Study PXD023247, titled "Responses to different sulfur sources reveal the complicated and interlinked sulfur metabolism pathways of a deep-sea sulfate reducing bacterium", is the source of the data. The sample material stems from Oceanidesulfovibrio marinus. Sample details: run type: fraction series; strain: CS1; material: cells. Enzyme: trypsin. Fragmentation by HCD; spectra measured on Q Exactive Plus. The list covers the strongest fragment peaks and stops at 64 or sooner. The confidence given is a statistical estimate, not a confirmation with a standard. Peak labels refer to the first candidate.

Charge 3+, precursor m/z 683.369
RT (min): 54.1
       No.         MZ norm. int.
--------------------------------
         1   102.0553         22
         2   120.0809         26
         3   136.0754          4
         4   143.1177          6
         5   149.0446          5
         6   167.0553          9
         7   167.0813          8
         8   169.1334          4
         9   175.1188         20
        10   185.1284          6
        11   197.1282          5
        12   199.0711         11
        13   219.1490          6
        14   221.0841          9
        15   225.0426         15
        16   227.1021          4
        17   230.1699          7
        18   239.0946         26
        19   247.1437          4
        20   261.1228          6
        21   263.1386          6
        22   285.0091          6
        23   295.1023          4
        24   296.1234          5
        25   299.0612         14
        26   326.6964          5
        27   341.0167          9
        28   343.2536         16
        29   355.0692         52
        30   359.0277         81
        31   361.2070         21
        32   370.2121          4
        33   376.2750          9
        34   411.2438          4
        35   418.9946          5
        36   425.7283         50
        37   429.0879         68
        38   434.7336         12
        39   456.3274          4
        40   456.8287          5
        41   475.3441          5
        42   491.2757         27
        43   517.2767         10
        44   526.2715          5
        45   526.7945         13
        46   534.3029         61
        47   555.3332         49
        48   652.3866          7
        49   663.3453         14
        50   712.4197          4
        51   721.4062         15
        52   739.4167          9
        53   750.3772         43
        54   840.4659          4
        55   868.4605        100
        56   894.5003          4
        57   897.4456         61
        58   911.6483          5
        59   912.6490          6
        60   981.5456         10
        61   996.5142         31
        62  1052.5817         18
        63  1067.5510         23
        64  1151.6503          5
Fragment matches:
- 175.1188: y1
- 534.3029: y4
- 663.3453: y5
- 750.3772: y6
- 897.4456: y7
- 996.5142: y8
- 1067.5510: y9
- 343.2536: b1
- 555.3332: b3
- 652.3866: b4
- 739.4167: b5
- 868.4605: b6
- 981.5456: b7
- 1052.5817: b8
- 1151.6503: b9
- 517.2767: y4-NH3
- 721.4062: b5-H2O
- 840.4659: a6
- 185.1284: IA internal
- 219.1490: VF-CO internal
- 227.1021: EP internal
- 247.1437: VF internal
- 261.1228: PY internal
- 263.1386: YV internal
- 102.0553: imm E
- 120.0809: imm F
- 136.0754: imm Y
- 230.1699: cleaved tag
Peptide matches: {"[TMT6plex]-LPDPSEIAVFSEPYVR": 0.99}
Monoisotopic mass: 2047.0829 Da
Share of listed intensity explained: 53%
Cleavages seen: 12 of 15
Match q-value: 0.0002
Source protein: Elongation factor 4 (lepA, A0A6P1ZBW1)
Location: 393-408
Organism: Oceanidesulfovibrio marinus